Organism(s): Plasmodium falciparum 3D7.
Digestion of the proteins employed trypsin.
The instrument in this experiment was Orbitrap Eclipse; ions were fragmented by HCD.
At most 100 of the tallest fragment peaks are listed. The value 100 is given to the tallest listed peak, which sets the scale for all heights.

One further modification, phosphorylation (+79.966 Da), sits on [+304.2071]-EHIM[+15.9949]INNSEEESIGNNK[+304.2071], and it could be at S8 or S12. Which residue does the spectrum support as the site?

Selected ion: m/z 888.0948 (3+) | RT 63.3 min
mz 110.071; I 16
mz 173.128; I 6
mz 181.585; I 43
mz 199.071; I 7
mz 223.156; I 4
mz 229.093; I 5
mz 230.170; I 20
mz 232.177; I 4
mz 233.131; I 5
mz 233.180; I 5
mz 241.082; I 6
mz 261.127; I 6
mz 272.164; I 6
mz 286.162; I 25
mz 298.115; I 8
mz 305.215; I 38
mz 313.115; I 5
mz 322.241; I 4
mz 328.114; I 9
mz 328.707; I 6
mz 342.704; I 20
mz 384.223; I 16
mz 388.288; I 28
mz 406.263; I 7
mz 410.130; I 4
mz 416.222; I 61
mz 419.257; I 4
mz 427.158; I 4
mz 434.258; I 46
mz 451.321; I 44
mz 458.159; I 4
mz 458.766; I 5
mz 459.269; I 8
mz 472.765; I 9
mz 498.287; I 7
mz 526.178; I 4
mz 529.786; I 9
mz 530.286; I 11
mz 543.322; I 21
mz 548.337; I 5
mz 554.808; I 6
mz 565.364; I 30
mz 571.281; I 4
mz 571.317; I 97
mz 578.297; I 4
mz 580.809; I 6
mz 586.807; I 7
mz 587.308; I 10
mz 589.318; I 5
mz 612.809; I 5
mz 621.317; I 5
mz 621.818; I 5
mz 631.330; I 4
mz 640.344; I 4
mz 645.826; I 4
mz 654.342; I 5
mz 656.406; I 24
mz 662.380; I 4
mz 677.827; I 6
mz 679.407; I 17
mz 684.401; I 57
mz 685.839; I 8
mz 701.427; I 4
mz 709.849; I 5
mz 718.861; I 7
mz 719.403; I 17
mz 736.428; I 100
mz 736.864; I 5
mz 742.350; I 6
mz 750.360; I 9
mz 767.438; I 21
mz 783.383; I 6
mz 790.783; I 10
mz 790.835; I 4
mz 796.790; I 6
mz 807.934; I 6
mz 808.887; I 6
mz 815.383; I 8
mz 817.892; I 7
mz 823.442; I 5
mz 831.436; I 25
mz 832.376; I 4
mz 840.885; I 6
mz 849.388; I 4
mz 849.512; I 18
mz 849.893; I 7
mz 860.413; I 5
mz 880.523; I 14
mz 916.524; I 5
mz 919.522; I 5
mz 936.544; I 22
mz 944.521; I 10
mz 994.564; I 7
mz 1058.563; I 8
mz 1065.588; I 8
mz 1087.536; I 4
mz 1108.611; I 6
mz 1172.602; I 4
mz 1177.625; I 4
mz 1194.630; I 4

With the modification on S8 there is a fit to y6 at 936.544, y7 at 1065.588 and y8 at 1194.630; with it on S12 there is not. The modification is placed on S8, which gives [+304.2071]-EHIM[+15.9949]INNS[+79.9663]EEESIGNNK[+304.2071].

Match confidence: confident
Ions assigned: 110.071 is imm(H), 229.093 is int. NN, 233.131 is int. IM[+15.9949]-28, 261.127 is int. IM[+15.9949], 286.162 is b2^2+, 305.215 is intact tag, 342.704 is b3^2+, 406.263 is a1, 416.222 is b4^2+, 434.258 is b1, 451.321 is y1, 472.765 is b5^2+, 529.786 is b6^2+, 530.286 is b6^2+ iso1, 543.322 is a2, 548.337 is y2-17, 565.364 is y2, 571.317 is b2, 578.297 is b7-17^2+, 586.807 is b7^2+, 587.308 is b7^2+ iso1, 621.317 is b8-98^2+, 621.818 is b8-98^2+ iso1, 656.406 is a3, 662.380 is y3-17, 679.407 is y3, 684.401 is b3, 685.839 is b9-98^2+, 719.403 is y4-17, 736.428 is y4, 750.360 is b10-98^2+, 767.438 is b4-64, 790.835 is b10-17^2+, 831.436 is b4, 849.512 is y5, 880.523 is b5-64, 916.524 is a5, 919.522 is y6-17, 936.544 is y6, 944.521 is b5, 994.564 is b6-64, 1058.563 is b6, 1065.588 is y7, 1108.611 is b7-64, 1172.602 is b7, 1194.630 is y8